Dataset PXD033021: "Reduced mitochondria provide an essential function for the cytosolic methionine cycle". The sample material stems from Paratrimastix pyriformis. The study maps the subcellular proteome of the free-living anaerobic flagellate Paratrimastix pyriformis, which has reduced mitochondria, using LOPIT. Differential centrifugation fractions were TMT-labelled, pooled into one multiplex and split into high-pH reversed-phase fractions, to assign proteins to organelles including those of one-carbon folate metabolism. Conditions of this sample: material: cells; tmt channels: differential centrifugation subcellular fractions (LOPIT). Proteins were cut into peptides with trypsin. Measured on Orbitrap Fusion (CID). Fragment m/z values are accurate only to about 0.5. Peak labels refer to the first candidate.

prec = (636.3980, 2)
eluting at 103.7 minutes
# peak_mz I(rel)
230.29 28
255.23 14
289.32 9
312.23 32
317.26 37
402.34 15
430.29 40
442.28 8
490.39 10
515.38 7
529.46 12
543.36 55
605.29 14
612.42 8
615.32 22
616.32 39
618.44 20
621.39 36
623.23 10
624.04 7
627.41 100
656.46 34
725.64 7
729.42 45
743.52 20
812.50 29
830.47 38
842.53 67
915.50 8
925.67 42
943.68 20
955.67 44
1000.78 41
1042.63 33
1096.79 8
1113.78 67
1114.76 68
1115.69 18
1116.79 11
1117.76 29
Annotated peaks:
* 442.28 = y4
* 529.46 = y5 +S
* 616.32 = y6 +S
* 729.42 = y7 +L
* 842.53 = y8 +L
* 955.67 = y9 +I
* 317.26 = b1 +[+229.1629]-S
* 430.29 = b2 +I
* 543.36 = b3 +L
* 656.46 = b4 +L
* 743.52 = b5 +S
* 830.47 = b6 +S
* 943.68 = b7 +I
* 1000.78 = b8 +G
* 255.23 = y2-NH3
* 725.64 = b5-H2O
* 812.50 = b6-H2O
* 289.32 = a1
* 402.34 = a2
* 515.38 = a3
* 915.50 = a7
* 627.41 = parent-H2O^2
Proposed peptide: [+229.1629]-SILLSSIGPR
ID confidence: near certain
Mods: a TMT 6/10/11-plex tag on the N-terminus
Molecular formula: C54[13C]4H103N14[15N]O16
Error: +0.2 ppm
Share of listed intensity explained: 60%
Bond coverage: 8 of 9
Protein: Cilia-and flagella-associated protein 96 (PAPYR_1457, A0ABQ8URP6)
Species: Paratrimastix pyriformis
Order not shown by the fragments: P9-R10